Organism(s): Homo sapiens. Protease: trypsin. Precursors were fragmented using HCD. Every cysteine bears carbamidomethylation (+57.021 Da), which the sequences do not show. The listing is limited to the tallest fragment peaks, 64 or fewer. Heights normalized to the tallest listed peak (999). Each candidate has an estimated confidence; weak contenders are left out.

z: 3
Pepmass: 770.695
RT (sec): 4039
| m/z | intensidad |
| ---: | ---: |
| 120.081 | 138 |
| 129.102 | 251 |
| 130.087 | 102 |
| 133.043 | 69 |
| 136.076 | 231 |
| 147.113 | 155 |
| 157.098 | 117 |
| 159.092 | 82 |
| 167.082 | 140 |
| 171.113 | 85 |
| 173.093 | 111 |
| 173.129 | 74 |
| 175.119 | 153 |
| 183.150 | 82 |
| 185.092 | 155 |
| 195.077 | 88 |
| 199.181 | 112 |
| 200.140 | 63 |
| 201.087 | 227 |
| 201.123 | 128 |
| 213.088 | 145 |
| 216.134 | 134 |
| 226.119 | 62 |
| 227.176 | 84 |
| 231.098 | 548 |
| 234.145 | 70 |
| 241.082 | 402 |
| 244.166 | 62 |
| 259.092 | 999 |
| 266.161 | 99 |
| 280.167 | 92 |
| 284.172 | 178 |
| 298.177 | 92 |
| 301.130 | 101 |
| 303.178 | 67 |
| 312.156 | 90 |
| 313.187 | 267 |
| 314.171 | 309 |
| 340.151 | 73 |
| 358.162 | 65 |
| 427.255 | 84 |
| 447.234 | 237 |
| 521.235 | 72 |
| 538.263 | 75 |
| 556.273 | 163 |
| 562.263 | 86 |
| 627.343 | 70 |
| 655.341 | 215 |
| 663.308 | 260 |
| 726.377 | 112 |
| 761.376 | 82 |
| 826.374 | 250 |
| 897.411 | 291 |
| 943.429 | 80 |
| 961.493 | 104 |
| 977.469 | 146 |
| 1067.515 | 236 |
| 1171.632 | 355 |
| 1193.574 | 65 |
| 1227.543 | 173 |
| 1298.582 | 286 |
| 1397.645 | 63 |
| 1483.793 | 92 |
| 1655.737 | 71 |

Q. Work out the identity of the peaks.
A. [(129.10, "y1-H2O"), (130.09, "y1-NH3"), (133.04, "C(cam) immonium"), (136.08, "Y immonium"), (147.11, "y1"), (157.10, "internal PS-CO"), (167.08, "internal PS-H2O"), (171.11, "internal LG"), (173.13, "internal SL-CO"), (185.09, "internal PS"), (201.12, "internal SL"), (231.10, "a2"), (241.08, "b2-H2O"), (259.09, "b2"), (266.16, "y2-H2O"), (280.17, "internal PSL-H2O"), (284.17, "y2"), (298.18, "internal PSL"), (301.13, "internal YH"), (340.15, "b3-H2O"), (358.16, "b3"), (447.23, "y3"), (556.27, "internal PSLGSN"), (562.26, "y4"), (663.31, "y5"), (826.37, "y6"), (897.41, "y7"), (1067.52, "y9"), (1227.54, "y10"), (1298.58, "y11"), (1397.65, "y12"), (1655.74, "y15")]

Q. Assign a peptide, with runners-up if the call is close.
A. EQ[Deamidated]VPSLGSNVACGLAYTDYHK
How sure: near certain
Alternatives: n/a

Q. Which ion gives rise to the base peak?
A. The signal at m/z 259.092 is annotated b2: the first 2 residues (EQ), charge 1+.

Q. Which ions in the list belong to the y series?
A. y1, y2, y3, y4, y5, y6, y7, y9, y10, y11, y12 and y15.

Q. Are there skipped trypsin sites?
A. No.